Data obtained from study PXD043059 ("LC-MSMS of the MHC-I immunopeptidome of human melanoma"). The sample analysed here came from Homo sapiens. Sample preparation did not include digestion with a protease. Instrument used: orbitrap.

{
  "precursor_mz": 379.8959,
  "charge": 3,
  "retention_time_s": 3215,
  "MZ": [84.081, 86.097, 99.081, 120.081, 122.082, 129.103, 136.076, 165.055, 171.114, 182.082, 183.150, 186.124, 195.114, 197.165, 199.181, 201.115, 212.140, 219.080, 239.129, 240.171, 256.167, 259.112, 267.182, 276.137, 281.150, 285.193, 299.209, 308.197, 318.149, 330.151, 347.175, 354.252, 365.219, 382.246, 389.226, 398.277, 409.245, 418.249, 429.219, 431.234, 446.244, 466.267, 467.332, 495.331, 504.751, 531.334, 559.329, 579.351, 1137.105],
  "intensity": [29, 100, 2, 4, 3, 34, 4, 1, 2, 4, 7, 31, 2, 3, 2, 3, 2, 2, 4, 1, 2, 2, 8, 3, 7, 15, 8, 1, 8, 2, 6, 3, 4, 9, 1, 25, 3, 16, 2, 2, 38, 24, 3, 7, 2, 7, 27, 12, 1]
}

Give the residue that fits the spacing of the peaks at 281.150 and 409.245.
That is a gap of 128.095, so it matches lysine (K) (residue mass 128.095).

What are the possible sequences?
KM(+15.99)AVLLGKVY, 0.99

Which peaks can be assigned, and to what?
| m/z | ion |
|---|---|
| 86.097 | imm L/I |
| 446.244 | b4 |
| 186.124 | internal-GK |
| 84.081 | imm K-NH3 |
| 559.329 | b5 |
| 398.277 | internal-LGKV |
| 466.267 | y4 |
| 418.249 | a4 |
| 285.193 | internal-GKV |
| 579.351 | y5 |
| 382.246 | b4-CH4SO |
| 299.209 | internal-LGK |
| 318.149 | internal-M(+15.99)AV |
| 281.150 | y2 |
| 531.334 | a5 |
| 495.331 | b5-CH4SO |
| 347.175 | b3 |
| 365.219 | b7 2+ |
| 136.076 | imm Y |
| 182.082 | y1 |
| 409.245 | y3 |
| 276.137 | b2 |
| 429.219 | b4-NH3 |
| 212.140 | b2-CH4SO |
| 219.080 | internal-M(+15.99)A |
| 431.234 | internal-M(+15.99)AVL |
| 259.112 | b2-NH3 |
| 330.151 | b3-NH3 |
| 171.114 | internal-AV |